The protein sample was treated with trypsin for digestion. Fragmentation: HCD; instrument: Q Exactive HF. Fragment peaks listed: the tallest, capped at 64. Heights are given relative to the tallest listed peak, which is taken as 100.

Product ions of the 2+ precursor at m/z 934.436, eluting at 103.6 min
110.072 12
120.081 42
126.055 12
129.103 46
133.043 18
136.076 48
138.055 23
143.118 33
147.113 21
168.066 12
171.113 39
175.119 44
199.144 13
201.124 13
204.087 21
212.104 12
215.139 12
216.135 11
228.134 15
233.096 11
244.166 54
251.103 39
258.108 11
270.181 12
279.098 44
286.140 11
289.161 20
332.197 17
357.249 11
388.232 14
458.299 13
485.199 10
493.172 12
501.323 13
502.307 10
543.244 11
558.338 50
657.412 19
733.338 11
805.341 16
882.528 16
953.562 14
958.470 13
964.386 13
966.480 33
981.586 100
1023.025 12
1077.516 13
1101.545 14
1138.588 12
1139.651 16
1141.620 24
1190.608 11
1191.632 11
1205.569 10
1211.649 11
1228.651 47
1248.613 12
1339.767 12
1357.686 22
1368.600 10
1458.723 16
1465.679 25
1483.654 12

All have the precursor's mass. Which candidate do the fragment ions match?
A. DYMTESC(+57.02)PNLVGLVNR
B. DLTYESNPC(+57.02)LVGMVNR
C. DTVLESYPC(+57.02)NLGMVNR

Candidate A.

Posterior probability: 99%
Interpreted peaks: y1+ (175.119), y2+ (289.161), y3+ (388.232), y4+ (501.323), y5+ (558.338), y6+ (657.412), y9+ (981.586), y10+ (1141.620), y11+ (1228.651), y12+ (1357.686), y13+ (1458.723), b2+ (279.098), b4-H2O+ (493.172), a2+ (251.103), int(LVG) (270.181), imm C(cam) (133.043), imm Y (136.076)